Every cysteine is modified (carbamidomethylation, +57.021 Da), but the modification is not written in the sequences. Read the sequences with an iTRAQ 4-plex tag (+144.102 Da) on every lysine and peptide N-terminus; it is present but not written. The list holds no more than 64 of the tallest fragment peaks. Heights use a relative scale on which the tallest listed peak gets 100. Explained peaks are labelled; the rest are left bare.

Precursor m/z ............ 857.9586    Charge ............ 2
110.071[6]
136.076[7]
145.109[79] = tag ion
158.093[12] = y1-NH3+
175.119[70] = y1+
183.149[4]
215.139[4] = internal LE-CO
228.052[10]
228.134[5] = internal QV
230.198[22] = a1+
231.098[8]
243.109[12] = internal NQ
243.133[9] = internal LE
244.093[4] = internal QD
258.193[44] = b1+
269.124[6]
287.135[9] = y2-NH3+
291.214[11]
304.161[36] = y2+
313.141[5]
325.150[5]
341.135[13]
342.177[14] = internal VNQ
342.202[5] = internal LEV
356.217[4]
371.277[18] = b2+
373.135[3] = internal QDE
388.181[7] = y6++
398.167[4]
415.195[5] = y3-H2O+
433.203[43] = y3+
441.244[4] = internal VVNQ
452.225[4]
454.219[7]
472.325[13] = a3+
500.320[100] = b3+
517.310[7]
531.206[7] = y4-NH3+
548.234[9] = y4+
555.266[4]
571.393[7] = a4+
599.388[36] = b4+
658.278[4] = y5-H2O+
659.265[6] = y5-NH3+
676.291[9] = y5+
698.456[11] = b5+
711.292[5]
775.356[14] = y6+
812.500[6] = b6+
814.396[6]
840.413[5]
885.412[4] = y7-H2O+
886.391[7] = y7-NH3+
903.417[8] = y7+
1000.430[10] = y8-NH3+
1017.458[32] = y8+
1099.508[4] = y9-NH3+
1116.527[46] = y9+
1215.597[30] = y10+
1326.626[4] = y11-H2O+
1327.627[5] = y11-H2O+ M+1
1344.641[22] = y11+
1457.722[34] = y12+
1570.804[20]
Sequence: ILEVVNQVQDEER
Posterior probability: 99%
Modified residues: only the fixed ones
Elemental formula: C70[13C]3H123N20[15N]O26
Calculated mass: 1713.9019 Da
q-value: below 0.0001
Species: Mus musculus
Precursor neutral mass: 1713.903 Da
Residues whose order the peaks leave open: none

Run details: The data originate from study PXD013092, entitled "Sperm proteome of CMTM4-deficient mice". The material is from Mus musculus. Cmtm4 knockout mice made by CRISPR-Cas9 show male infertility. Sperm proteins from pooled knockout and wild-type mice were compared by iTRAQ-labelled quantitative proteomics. Sample details: material: sperm; itraq mix: Cmtm4 knockout and wild type. Proteins were cut into peptides with trypsin. MS/MS acquired on Q Exactive.